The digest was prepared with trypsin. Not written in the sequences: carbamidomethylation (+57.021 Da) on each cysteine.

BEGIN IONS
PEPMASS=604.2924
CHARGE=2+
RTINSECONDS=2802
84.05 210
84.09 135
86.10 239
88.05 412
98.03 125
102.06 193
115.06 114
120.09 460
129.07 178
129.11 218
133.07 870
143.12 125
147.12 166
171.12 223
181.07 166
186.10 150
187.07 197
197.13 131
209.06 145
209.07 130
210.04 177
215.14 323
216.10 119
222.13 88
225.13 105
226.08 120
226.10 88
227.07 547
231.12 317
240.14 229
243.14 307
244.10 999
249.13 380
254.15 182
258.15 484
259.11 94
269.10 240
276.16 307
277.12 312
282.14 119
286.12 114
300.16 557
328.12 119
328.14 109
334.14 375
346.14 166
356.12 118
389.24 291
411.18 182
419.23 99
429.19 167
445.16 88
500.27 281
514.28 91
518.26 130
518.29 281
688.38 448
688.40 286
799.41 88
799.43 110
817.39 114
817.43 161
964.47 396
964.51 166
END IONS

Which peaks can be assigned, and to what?
147.12 is y1, 216.10 is a2, 226.08 is b2-H2O, 227.07 is b2-NH3, 244.10 is b2, 258.15 is y2-H2O, 276.16 is y2, 282.14 is int EGI-H2O, 300.16 is int EGI, 334.14 is int FEG, 389.24 is y3, 500.27 is y4-H2O, 518.29 is y4, 688.38 is y6, 799.43 is y7-H2O, 817.43 is y7, 964.51 is y8

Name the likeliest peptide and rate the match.
DQFEGIELEK
Assignment confidence: high
Lower-ranked matches: none in contention

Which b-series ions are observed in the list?
b2.

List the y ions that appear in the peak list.
y1, y2, y3, y4, y6, y7 and y8.

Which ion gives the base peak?
At m/z 244.10 the ion is b2, which denotes the first 2 residues (DQ), charge 1+.